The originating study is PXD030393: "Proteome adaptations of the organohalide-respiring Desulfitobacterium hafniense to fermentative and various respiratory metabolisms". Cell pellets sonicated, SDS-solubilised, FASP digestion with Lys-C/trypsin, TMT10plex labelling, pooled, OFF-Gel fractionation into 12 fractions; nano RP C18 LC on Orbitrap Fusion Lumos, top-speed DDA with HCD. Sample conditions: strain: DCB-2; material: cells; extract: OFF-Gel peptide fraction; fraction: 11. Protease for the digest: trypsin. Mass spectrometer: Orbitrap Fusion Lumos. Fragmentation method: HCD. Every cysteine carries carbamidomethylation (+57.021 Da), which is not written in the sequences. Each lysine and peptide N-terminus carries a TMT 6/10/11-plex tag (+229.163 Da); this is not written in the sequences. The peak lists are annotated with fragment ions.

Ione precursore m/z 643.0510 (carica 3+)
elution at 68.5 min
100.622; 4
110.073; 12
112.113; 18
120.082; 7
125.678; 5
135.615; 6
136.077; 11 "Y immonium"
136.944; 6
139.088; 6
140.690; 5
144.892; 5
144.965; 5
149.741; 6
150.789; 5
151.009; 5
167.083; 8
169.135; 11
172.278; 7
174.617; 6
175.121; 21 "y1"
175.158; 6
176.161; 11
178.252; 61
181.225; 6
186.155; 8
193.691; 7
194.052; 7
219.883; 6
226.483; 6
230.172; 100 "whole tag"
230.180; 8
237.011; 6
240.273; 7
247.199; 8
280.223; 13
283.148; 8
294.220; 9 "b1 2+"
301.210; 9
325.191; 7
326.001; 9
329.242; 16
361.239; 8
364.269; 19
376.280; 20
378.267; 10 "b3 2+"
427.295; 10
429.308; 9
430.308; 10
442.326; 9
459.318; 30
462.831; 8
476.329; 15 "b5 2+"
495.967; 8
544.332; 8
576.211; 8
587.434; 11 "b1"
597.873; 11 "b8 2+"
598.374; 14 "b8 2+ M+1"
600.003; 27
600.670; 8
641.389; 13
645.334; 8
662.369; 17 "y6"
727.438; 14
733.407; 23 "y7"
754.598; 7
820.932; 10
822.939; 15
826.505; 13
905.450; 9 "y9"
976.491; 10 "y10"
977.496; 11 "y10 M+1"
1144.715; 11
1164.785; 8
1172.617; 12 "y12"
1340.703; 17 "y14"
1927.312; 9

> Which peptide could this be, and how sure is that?
* KPAPVAGDAPVGAYR	99%

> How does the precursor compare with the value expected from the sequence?
Taking 643.0437 as the calculated m/z, the error equals +11.3 ppm.

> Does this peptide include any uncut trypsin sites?
Missed cleavages: none.

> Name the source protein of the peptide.
Proline--tRNA ligase (proS, B8FR28), residues 240 to 254.